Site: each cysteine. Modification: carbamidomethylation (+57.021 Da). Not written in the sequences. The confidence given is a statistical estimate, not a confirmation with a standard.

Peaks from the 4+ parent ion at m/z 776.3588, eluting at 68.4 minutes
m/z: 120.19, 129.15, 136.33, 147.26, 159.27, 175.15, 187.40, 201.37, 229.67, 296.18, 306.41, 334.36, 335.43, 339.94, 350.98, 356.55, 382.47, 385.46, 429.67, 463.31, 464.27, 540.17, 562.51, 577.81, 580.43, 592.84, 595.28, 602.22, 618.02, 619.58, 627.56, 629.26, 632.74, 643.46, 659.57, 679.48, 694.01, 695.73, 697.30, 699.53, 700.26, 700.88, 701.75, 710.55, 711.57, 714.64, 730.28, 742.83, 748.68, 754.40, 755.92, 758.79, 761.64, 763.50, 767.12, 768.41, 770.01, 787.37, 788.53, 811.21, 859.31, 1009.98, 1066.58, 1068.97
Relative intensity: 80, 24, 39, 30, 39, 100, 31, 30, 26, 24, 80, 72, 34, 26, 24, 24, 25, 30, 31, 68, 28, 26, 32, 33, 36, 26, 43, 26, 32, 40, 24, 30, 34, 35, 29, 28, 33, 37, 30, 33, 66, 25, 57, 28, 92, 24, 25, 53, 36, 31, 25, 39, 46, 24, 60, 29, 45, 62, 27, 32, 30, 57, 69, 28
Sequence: GHEGPVWQVAWAHPMYGN[+0.9840]ILASCSYDR, moderate or GHEGPVWQ[+0.9840]VAWAHPMYGNILASCSYDR, very low or GHEGPVWQVAWAHPMYGNILASCSYDR at M+1, very low
Measured neutral mass: 3101.406 Da
Peak annotations, taking the likeliest candidate:
  136.33 immonium Y
  159.27 immonium W
  175.15 y1+
  296.18 a3+
  350.98 y5++
  382.47 b7++
  540.17 y4+
  619.58 y16+++
  700.26 y5+
  710.55 y12++
  711.57 b19+++
  763.50 b7+
  787.37 y6+
  788.53 y6+ iso1
  1009.98 b18++
  1066.58 b19++

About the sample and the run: The material is from Mus musculus. Sample details: material: retina; genotype: RhoP23H/WT heterozygous; health: retinitis pigmentosa model (autosomal dominant). The peptides result from digestion with trypsin. Acquisition: HCD on Orbitrap Fusion Lumos. The fragment scans are low resolution (about ±0.5 m/z).